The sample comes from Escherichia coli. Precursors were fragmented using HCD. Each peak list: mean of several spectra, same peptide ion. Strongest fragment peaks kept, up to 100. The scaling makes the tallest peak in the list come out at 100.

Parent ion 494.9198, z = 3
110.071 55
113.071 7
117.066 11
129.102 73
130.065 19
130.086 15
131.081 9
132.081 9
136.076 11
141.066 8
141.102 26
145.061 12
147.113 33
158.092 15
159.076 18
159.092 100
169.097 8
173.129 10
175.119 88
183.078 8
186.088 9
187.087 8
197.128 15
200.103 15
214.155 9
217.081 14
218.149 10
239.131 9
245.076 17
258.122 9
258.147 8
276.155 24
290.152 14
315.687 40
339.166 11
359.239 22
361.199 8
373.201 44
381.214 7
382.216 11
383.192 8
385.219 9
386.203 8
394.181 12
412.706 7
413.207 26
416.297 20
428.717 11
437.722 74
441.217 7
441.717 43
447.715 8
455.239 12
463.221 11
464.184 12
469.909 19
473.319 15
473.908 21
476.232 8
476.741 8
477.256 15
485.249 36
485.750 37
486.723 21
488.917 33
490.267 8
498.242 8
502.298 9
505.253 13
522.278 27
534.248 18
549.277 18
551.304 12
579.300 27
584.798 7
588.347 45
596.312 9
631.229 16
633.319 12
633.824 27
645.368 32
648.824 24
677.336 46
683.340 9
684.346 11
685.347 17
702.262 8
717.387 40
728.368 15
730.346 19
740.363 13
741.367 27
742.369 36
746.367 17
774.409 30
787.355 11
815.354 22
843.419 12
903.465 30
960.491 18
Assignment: KGQAHW[Carboxymethyl]EGDIKR
Estimated probability: 0.99
Explained intensity: 23%
Bond coverage: 6 of 11
From protein: Peroxiredoxin OsmC (osmC, P0C0L2)
Taxon: Escherichia coli
Order not shown by the fragments: K1-A4, G8-D9, I10-K11
Peaks accounted for:
110.071: imm H
158.092: y1-NH3
159.092: imm W
169.097: b2-NH3
175.119: y1
385.219: b4
394.181: internal-GQAH
416.297: y3
488.917: parent-H2O+++
505.253: b5-NH3
522.278: b5
588.347: y5
717.387: y6